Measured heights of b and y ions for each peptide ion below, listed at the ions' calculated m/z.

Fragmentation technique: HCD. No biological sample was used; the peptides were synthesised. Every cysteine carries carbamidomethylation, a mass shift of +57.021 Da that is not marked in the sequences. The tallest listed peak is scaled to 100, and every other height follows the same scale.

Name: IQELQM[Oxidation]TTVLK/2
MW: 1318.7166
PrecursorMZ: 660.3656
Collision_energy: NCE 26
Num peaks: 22
147.113 11 y(1)
242.150 71 b(2)
260.197 14 y(2)
359.265 5 y(3)
371.193 36 b(3)
418.731 3 y(7)²⁺
460.313 5 y(4)
475.273 3 y(8)²⁺
484.277 8 b(4)
539.794 2 y(9)²⁺
561.361 8 y(5)
603.824 23 y(10)²⁺
612.335 3 b(5)
708.396 16 y(6)
759.371 2 b(6)
836.455 28 y(7)
860.418 1 b(7)
949.539 31 y(8)
961.466 1 b(8)
1078.581 100 y(9)
1173.618 2 b(10)
1206.640 4 y(10)

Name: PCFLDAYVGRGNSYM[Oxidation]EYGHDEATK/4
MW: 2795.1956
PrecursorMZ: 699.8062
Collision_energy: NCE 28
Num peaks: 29
147.113 25 y(1)
248.160 9 y(2)
258.091 100 b(2)
319.198 8 y(3)
350.667 15 y(6)²⁺
405.159 30 b(3)
448.240 17 y(4)
460.709 18 y(8)²⁺
518.243 12 b(4)
563.267 13 y(5)
633.270 29 b(5)
675.817 14 b(12)²⁺
719.333 32 b(13)²⁺
721.985 46 y(19)³⁺
757.348 44 y(7)
760.327 28 y(20)³⁺
798.022 32 y(21)³⁺
800.864 14 b(14)²⁺
826.676 20 b(21)³⁺
847.045 91 y(22)³⁺
900.388 33 y(23)³⁺
915.889 15 y(16)²⁺
920.411 26 y(8)
938.903 22 b(16)²⁺
1049.453 11 y(9)
1082.474 13 y(19)²⁺
1139.987 28 y(20)²⁺
1196.489 15 y(10)
1196.529 15 y(21)²⁺

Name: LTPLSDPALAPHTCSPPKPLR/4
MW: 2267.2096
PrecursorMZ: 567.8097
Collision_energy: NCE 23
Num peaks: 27
175.119 1 y(1)
215.139 24 b(2)
354.232 1 y(6)²⁺
385.256 1 y(3)
398.213 1 y(10)³⁺
425.276 1 b(4)
430.564 6 y(11)³⁺
454.243 1 y(12)³⁺
491.938 1 y(13)³⁺
528.287 1 y(9)²⁺
547.968 17 y(15)³⁺
586.310 3 y(16)³⁺
596.816 1 y(10)²⁺
615.321 15 y(17)³⁺
645.343 13 y(11)²⁺
653.016 5 y(18)³⁺
680.861 5 y(12)²⁺
685.367 100 y(19)³⁺
707.456 1 y(6)
719.049 2 y(20)³⁺
737.403 2 y(13)²⁺
772.922 1 y(14)²⁺
821.448 9 y(15)²⁺
878.962 2 y(16)²⁺
922.478 6 y(17)²⁺
979.020 1 y(18)²⁺
979.546 1 b(10)

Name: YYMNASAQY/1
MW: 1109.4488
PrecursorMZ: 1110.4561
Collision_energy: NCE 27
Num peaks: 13
182.081 19 y(1)
310.140 44 y(2)
327.134 92 b(2)
381.177 14 y(3)
458.174 30 b(3)
468.209 14 y(4)
539.246 12 y(5)
572.217 37 b(4)
643.254 100 b(5)
730.286 33 b(6)
801.324 49 b(7)
929.382 40 b(8)
947.393 6 y(8)

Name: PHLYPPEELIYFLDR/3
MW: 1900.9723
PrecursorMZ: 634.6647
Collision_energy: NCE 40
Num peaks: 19
175.119 94 y(1)
235.119 46 b(2)
256.137 5 b(4)²⁺
290.146 8 y(2)
304.663 14 b(5)²⁺
348.203 25 b(3)
403.230 20 y(3)
511.266 49 b(4)
550.298 57 y(4)
599.311 7 y(9)²⁺
608.319 18 b(5)
713.362 100 y(5)
826.446 33 y(6)
834.414 11 b(7)
939.530 10 y(7)
963.457 32 b(8)
1068.572 11 y(8)
1076.541 15 b(9)
1197.615 11 y(9)

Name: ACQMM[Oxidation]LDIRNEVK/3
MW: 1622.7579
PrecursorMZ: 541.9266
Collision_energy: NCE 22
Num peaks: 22
147.113 3 y(1)
232.075 27 b(2)
246.181 6 y(2)
360.134 4 b(3)
375.224 1 y(3)
379.730 16 y(6)²⁺
437.243 1 y(7)²⁺
491.174 1 b(4)
493.785 2 y(8)²⁺
567.303 7 y(9)²⁺
632.823 27 y(10)²⁺
638.209 1 b(5)
645.368 1 y(5)
689.799 5 b(11)²⁺
696.852 100 y(11)²⁺
739.333 1 b(12)²⁺
751.294 1 b(6)
758.452 1 y(6)
776.868 4 y(12)²⁺
866.320 2 b(7)
873.479 1 y(7)
986.563 1 y(8)

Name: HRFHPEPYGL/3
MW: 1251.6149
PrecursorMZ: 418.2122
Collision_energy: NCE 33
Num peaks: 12
132.102 51 y(1)
189.123 25 y(2)
289.651 13 b(4)²⁺
294.167 8 b(2)
338.177 12 b(5)²⁺
402.699 84 b(6)²⁺
441.236 5 b(3)
451.225 22 b(7)²⁺
561.267 8 b(9)²⁺
578.295 100 b(4)
675.347 2 b(5)
804.390 40 b(6)

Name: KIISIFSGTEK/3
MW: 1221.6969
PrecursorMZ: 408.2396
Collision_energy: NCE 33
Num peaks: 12
147.113 59 y(1)
242.186 9 b(2)
276.155 14 y(2)
334.666 4 y(6)²⁺
355.270 10 b(3)
377.203 13 y(3)
391.208 4 y(7)²⁺
434.225 35 y(4)
442.302 30 b(4)
521.257 100 y(5)
555.386 36 b(5)
668.325 37 y(6)

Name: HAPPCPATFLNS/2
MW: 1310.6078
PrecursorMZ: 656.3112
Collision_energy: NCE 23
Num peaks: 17
209.103 33 b(2)
220.093 52 y(2)
333.177 19 y(3)
366.168 9 b(7)²⁺
416.692 17 b(8)²⁺
480.245 12 y(4)
490.226 28 b(9)²⁺
546.768 53 b(10)²⁺
563.240 39 b(5)
581.293 13 y(5)
603.790 20 b(11)²⁺
731.329 25 b(7)
749.383 16 y(7)
832.377 39 b(8)
979.445 76 b(9)
1092.530 100 b(10)
1103.519 9 y(10)

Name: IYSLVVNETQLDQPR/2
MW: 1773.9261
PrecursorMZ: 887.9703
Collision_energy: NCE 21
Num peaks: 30
175.119 3 y(1)
272.172 71 y(2)
277.155 11 b(2)
364.187 16 b(3)
400.230 34 y(3)
477.271 15 b(4)
515.257 29 y(4)
576.339 43 b(5)
600.304 5 y(10)²⁺
628.341 36 y(5)
649.839 3 y(11)²⁺
675.408 24 b(6)
706.381 10 y(12)²⁺
749.897 13 y(13)²⁺
756.400 23 y(6)
789.451 5 b(7)
831.428 4 y(14)²⁺
857.448 37 y(7)
918.493 11 b(8)
986.490 23 y(8)
1019.541 5 b(9)
1100.533 90 y(9)
1147.599 10 b(10)
1199.601 100 y(10)
1260.683 10 b(11)
1298.670 32 y(11)
1375.710 12 b(12)
1411.754 5 y(12)
1498.786 10 y(13)
1503.769 18 b(13)

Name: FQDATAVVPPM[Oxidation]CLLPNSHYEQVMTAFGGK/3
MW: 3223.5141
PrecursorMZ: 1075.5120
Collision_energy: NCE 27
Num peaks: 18
147.113 3 y(1)
261.156 3 y(3)
276.134 15 b(2)
391.161 15 b(3)
408.224 5 y(4)
462.198 12 b(4)
580.309 5 y(6)
634.283 12 b(6)
733.352 20 b(7)
832.420 13 b(8)
929.473 3 b(9)
1067.519 12 y(10)
1148.532 3 y(20)²⁺
1197.058 100 y(21)²⁺
1246.592 27 y(22)²⁺
1296.126 6 y(23)²⁺
1331.645 5 y(24)²⁺
1367.641 4 y(12)

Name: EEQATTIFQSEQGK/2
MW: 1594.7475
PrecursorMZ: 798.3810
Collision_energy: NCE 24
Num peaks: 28
147.113 2 y(1)
204.134 14 y(2)
259.092 8 b(2)
332.193 12 y(3)
387.151 23 b(3)
458.188 15 b(4)
461.235 8 y(4)
519.267 1 y(9)²⁺
548.267 32 y(5)
559.236 10 b(5)
569.791 1 y(10)²⁺
605.309 1 y(11)²⁺
660.284 3 b(6)
669.338 13 y(12)²⁺
676.326 25 y(6)
733.860 1 y(13)²⁺
773.368 7 b(7)
823.394 100 y(7)
920.436 3 b(8)
936.479 37 y(8)
1037.526 56 y(9)
1048.495 2 b(9)
1135.527 1 b(10)
1138.574 50 y(10)
1209.611 28 y(11)
1264.569 1 b(11)
1337.670 6 y(12)
1392.628 1 b(12)

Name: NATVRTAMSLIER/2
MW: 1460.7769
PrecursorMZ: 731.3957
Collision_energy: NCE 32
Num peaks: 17
175.119 100 y(1)
186.087 20 b(2)
287.135 34 b(3)
304.162 11 y(2)
466.735 10 b(9)²⁺
542.305 10 b(5)
588.332 5 y(10)²⁺
617.362 12 y(5)
638.856 6 y(11)²⁺
674.374 4 y(12)²⁺
748.402 15 y(6)
819.439 13 y(7)
845.430 6 b(8)
920.487 47 y(8)
932.462 17 b(9)
1158.630 42 b(11)
1287.673 59 b(12)

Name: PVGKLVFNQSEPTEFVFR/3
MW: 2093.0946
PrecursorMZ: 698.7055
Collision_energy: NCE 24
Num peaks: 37
175.119 2 y(1)
197.128 7 b(2)
254.150 2 b(3)
322.187 6 y(2)
371.237 1 b(7)²⁺
382.245 3 b(4)
421.256 4 y(3)
428.258 3 b(8)²⁺
448.237 59 y(7)²⁺
492.287 11 b(9)²⁺
495.329 2 b(5)
512.759 3 y(8)²⁺
535.803 8 b(10)²⁺
556.275 1 y(9)²⁺
568.324 9 y(4)
594.397 9 b(6)
600.325 34 b(11)²⁺
620.304 2 y(10)²⁺
648.851 2 b(12)²⁺
697.367 7 y(5)
699.375 100 b(13)²⁺
741.466 5 b(7)
750.859 1 y(12)²⁺
763.896 2 b(14)²⁺
798.414 6 y(6)
837.430 1 b(15)²⁺
855.509 4 b(8)
886.965 1 b(16)²⁺
895.467 91 y(7)
949.494 11 y(16)²⁺
983.567 3 b(9)
999.028 4 y(17)²⁺
1024.510 12 y(8)
1070.599 3 b(10)
1111.542 15 y(9)
1199.642 12 b(11)
1239.600 1 y(10)